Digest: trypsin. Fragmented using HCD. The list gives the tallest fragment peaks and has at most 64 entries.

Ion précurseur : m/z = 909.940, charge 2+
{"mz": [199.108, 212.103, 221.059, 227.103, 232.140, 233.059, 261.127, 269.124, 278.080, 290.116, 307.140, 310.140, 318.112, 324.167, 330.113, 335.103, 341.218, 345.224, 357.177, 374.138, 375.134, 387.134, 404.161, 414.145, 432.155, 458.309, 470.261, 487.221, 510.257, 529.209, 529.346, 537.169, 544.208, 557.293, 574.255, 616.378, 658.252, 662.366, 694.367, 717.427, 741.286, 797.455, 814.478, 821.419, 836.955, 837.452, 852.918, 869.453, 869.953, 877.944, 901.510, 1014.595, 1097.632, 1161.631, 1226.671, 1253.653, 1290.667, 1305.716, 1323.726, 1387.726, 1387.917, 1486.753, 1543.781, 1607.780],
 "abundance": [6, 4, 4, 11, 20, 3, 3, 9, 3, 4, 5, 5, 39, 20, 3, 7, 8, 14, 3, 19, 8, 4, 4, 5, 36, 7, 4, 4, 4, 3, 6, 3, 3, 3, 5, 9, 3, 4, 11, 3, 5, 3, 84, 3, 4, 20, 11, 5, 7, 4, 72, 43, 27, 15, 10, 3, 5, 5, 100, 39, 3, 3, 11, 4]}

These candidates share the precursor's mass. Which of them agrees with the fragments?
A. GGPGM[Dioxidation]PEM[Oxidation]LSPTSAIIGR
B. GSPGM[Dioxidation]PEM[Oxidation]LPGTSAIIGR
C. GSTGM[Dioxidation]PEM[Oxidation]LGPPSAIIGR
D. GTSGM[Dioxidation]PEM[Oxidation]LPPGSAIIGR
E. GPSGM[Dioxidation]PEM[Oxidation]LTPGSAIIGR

Choose A, GGPGM[Dioxidation]PEM[Oxidation]LSPTSAIIGR. Matched b and y fragment ions: 20 for A, 6 for B, 5 for C, 5 for D and 5 for E.

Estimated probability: 0.90
Matched peaks:
- int. PT, 199.108
- b3, 212.103
- int. GM[Dioxidation], 221.059
- int. PE, 227.103
- y2, 232.140
- int. M[Oxidation]L, 261.127
- b4, 269.124
- int. PGM[Dioxidation], 318.112
- y3, 345.224
- int. PTSA, 357.177
- int. PEM[Oxidation], 374.138
- int. GPGM[Dioxidation], 375.134
- a5, 404.161
- b5-H2O, 414.145
- b5, 432.155
- y4, 458.309
- int. PTSAI, 470.261
- int. PEM[Oxidation]L, 487.221
- b6, 529.209
- y5, 529.346
- int. M[Dioxidation]PEM[Oxidation], 537.169
- int. PGM[Dioxidation]PE, 544.208
- int. PEM[Oxidation]LS, 574.255
- y6, 616.378
- b7, 658.252
- y13-CH4SO^2, 662.366
- y13^2, 694.367
- y7, 717.427
- b8-CH4SO, 741.286
- y8-NH3, 797.455
- y8, 814.478
- y16^2, 852.918
- prec-CH4SO^2, 877.944
- y9, 901.510
- y10, 1014.595
- y11-CH4SO, 1097.632
- y11, 1161.631
- y12-CH4SO, 1226.671
- y12, 1290.667
- y13-CH4SO, 1323.726
- y13, 1387.726
- y14-CH4SO, 1486.753
- y15-CH4SO, 1543.781
- y15, 1607.780